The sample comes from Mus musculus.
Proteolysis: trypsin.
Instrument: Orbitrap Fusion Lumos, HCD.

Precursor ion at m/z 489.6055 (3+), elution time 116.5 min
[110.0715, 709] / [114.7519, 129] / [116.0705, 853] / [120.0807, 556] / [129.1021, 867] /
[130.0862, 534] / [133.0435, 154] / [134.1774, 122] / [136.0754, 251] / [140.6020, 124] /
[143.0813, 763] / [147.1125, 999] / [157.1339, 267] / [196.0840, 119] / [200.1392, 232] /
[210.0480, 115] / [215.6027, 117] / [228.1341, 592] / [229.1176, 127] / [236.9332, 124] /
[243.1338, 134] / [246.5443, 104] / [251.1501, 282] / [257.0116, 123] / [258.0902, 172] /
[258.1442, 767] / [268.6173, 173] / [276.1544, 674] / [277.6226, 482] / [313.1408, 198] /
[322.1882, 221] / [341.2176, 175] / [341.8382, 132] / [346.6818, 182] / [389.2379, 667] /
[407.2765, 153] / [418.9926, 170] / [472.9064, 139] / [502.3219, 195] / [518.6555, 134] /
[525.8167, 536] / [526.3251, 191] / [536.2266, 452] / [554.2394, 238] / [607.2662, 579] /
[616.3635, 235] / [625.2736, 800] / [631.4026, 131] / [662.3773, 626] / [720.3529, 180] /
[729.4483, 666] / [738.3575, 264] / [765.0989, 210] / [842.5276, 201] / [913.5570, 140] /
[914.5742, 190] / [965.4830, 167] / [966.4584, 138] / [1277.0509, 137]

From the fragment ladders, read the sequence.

From precursor m/z 489.6055 and charge 3+, the neutral mass comes to 1465.795 Da.

The y ions, taken from the C-terminus, build up from water plus a proton (19.018):
y1 147.1125: +128.0947 = K
y2 276.1544: +129.0419 = E
y3 389.2379: +113.0835 = L/I
y4 502.3219: +113.0840 = L/I
y5 616.3635: +114.0416 = N
y6 729.4483: +113.0848 = L/I
y7 842.5276: +113.0793 = L/I
Whole peptide (MH+) minus the last y ion: 624.27 = an unresolved gap

b ladder, starting at 1.007 for a proton, read from the N-terminus:
b? 554.2394: +553.2321 = an unresolved gap
b? 625.2736: +71.0342 = A
b? 738.3575: +113.0839 = L/I
b? 965.4830: +227.1255 = a gap (could be A + R, or L/I + N, or Q + V, in either order)

That gives [553.2321]ALLNLLEK; these steps do not settle the rest. L is written for L/I.

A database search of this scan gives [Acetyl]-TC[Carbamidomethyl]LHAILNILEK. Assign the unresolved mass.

553.2321: [Acetyl]-TC[Carbamidomethyl]LH, 553.232 by calculation
Peptide mass: 1465.796 Da (calculated).

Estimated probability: 0.85
Fragment ions:
- 147.1125: y1
- 276.1544: y2
- 389.2379: y3
- 502.3219: y4
- 616.3635: y5
- 729.4483: y6
- 842.5276: y7
- 525.8167: y9^2
- 662.3773: y11^2
- 554.2394: b4
- 277.6226: b4^2
- 625.2736: b5
- 313.1408: b5^2
- 738.3575: b6
- 965.4830: b8
- 129.1021: y1-H2O
- 130.0862: y1-NH3
- 258.1442: y2-H2O
- 536.2266: b4-H2O
- 268.6173: b4-H2O^2
- 607.2662: b5-H2O
- 720.3529: b6-H2O
- 116.0705: a1
- 200.1392: internal LN-CO
- 228.1341: internal LN
- 243.1338: internal LE
- 251.1501: internal LH
- 322.1882: internal LHA
- 341.2176: internal ILN
- 110.0715: H immonium
- 133.0435: C(cam) immonium